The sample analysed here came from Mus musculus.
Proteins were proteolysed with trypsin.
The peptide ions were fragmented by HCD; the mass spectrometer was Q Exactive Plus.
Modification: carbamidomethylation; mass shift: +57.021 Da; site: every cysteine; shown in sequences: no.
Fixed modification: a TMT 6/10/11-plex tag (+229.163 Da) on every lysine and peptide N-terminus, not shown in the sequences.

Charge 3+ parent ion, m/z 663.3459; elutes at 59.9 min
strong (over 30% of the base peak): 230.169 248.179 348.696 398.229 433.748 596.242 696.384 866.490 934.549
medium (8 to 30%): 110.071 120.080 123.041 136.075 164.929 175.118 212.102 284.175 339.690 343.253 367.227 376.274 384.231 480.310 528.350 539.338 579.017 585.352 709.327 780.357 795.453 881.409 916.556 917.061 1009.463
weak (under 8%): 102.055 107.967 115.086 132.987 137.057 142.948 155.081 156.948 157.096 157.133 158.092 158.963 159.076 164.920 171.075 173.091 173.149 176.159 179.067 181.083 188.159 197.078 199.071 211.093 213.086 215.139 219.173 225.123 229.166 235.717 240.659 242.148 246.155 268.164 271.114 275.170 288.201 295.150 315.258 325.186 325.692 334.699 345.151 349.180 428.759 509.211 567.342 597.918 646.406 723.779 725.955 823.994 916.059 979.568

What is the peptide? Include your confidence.
HLSEVALQTALSCSSR
Match confidence: 0.90

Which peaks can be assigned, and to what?
mz,ion
102.055,immonium E
110.071,immonium H
155.081,internal-TA-H2O
158.092,y1-NH3
173.091,internal-TA
175.118,y1
230.169,tag ion
240.659,b2++
242.148,internal-LQ
275.170,b3-H2O++
284.175,b3++
339.690,b4-H2O++
348.696,b4++
349.180,y3
367.227,b1
398.229,b5++
433.748,b6++
480.310,b2
509.211,y4
567.342,b3
596.242,y5
696.384,b4
709.327,y6
780.357,y7
795.453,b5
866.490,b6
881.409,y8
979.568,b7
1009.463,y9

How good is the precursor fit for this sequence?
The theoretical m/z is 663.3526, which gives an error of -10.1 ppm.

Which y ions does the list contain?
y1, y3, y4, y5, y6, y7, y8 and y9.

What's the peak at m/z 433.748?
At m/z 433.748: b6++, corresponding to the first 6 residues (HLSEVA), charge 2+.